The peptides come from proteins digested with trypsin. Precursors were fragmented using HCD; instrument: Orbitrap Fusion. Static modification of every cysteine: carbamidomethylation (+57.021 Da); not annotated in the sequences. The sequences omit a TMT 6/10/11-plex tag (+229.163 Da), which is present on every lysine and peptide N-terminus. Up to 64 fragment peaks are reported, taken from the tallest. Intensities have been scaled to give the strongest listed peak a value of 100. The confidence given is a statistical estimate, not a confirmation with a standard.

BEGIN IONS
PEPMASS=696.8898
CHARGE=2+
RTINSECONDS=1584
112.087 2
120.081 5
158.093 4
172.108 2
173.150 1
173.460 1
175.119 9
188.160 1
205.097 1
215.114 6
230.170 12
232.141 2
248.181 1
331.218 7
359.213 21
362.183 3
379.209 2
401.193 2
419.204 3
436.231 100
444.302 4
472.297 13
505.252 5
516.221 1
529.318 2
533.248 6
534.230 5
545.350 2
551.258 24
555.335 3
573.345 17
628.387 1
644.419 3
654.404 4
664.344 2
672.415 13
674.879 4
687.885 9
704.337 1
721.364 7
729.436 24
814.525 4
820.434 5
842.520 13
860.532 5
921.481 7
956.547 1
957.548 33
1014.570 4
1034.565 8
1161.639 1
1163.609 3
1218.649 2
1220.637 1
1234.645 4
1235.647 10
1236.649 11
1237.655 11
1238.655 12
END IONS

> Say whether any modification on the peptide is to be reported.
Yes, report deamidation on N7.

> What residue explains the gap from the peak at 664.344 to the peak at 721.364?
Difference 57.020, in line with glycine (G) (residue mass 57.021).

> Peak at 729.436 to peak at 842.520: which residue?
Delta = 113.084; match: leucine or isoleucine (L/I) (residue mass 113.084).

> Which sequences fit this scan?
* ELTVGIN[Deamidated]GFGR (99%)

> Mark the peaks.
{"y1 +R": 175.119, "y2 +G": 232.141, "y3 +F": 379.209, "y4 +G": 436.231, "y5 +N[Deamidated]": 551.258, "y6 +I": 664.344, "y7 +G": 721.364, "y8 +V": 820.434, "y9 +T": 921.481, "y10 +L": 1034.565, "b1 +E": 359.213, "b2 +L": 472.297, "b3 +T": 573.345, "b4 +V": 672.415, "b5 +G": 729.436, "b6 +I": 842.520, "b7 +N[Deamidated]": 957.548, "b8 +G": 1014.570, "b9 +F": 1161.639, "b10 +G": 1218.649, "y1-NH3": 158.093, "y2-NH3": 215.114, "y3-NH3": 362.183, "y4-NH3": 419.204, "y5-NH3": 534.230, "y7-NH3": 704.337, "b3-H2O": 555.335, "b4-H2O": 654.404, "a1": 331.218, "a2": 444.302, "a3": 545.350, "a4": 644.419, "a6": 814.525, "precursor-H2O^2": 687.885, "int GF": 205.097, "imm. R-NH3": 112.087, "imm. F": 120.081, "cleaved tag": 230.170}

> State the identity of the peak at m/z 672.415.
Identity of m/z 672.415: b4 - the first 4 residues (ELTV), charge 1+.

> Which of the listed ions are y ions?
y1, y2, y3, y4, y5, y6, y7, y8, y9 and y10.